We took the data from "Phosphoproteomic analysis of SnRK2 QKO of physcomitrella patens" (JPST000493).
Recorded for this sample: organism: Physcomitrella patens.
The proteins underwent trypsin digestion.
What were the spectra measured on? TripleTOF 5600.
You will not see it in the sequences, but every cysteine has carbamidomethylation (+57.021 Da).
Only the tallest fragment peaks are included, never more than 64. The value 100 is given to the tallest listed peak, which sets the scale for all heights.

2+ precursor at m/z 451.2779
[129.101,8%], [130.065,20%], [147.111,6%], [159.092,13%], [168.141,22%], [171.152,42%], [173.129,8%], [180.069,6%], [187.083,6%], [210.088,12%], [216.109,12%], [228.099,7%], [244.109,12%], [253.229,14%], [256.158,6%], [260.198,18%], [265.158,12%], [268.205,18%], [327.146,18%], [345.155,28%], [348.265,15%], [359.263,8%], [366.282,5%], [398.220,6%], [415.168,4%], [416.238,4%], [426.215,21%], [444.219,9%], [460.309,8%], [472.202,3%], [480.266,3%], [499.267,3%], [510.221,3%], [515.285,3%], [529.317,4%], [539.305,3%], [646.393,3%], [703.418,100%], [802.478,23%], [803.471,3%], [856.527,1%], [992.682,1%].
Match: VVGWTVLK [99%]
Modified residues: none
Elemental formula: C44H72N10O10
Calculated monoisotopic mass: 900.5433 Da
Mass error: -2.3 ppm
Bond coverage: 7 of 7
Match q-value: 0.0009
Stretches of unproven order: none
Ion assignments: 147.111 [y1 +K], 260.198 [y2 +L], 359.263 [y3 +V], 460.309 [y4 +T], 646.393 [y5 +W], 703.418 [y6 +G], 802.478 [y7 +V], 129.101 [y1-H2O], 171.152 [a2], 327.146 [internal-GWT-H2O], 345.155 [internal-GWT], 444.219 [internal-VGWT], 159.092 [W immonium]